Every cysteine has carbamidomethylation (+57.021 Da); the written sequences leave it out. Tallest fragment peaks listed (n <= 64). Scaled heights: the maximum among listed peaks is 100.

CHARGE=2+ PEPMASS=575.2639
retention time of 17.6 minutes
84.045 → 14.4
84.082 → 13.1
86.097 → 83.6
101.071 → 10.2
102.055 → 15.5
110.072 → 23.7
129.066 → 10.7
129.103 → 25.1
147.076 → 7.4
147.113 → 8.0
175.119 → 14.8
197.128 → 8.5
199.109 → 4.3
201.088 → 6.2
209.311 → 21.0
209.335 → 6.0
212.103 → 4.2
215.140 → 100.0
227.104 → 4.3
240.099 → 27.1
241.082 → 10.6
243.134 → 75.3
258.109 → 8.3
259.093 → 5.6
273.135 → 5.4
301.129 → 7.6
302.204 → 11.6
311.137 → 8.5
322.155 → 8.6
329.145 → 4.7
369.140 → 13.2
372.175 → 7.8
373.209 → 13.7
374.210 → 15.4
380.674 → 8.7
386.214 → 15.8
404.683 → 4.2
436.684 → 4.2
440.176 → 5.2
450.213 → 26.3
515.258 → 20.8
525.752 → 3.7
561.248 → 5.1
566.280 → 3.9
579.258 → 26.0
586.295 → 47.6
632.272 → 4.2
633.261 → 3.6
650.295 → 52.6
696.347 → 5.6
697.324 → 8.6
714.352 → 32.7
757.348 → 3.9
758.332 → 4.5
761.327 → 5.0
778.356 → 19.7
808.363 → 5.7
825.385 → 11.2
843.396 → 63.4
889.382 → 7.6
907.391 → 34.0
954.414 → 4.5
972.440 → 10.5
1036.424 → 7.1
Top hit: LEEQAEQM[+15.9949]R 0.99
Elemental formula: C45H76N14O19S
Mass error: +0.1 ppm
Explained intensity: 74%
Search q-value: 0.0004
Observed mass: 1148.513 Da
Residues whose order the peaks leave open: L1-E2
Assignments:
m/z 215.140: a2
m/z 86.097: imm(L/I)
m/z 243.134: b2
m/z 843.396: y7-CH4SO
m/z 650.295: y5
m/z 586.295: y5-CH4SO
m/z 907.391: y7
m/z 714.352: y6-CH4SO
m/z 240.099: int EQ-H2O
m/z 450.213: y3
m/z 579.258: y4
m/z 515.258: y4-CH4SO
m/z 778.356: y6
m/z 386.214: y3-CH4SO
m/z 102.055: imm(E)
m/z 175.119: y1
m/z 84.045: imm(E-H2O)
m/z 241.082: int EE-H2O
m/z 972.440: y8-CH4SO
m/z 101.071: imm(Q)
m/z 380.674: y6-H2O^2
m/z 322.155: y2
m/z 311.137: int EQA-H2O
m/z 258.109: int EQ
m/z 372.175: b3
m/z 889.382: y7-H2O
m/z 201.088: int AE
m/z 259.093: int EE
m/z 561.248: y4-H2O
m/z 761.327: y6-NH3
m/z 329.145: int EQA
m/z 633.261: y5-NH3

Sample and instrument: Species sampled: Ursus arctos arctos. Sample details: material: blood plasma (EDTA); extract: 50K MWCO filter permeate. The protease used was trypsin. Recorded with HCD fragmentation (instrument: Q Exactive HF).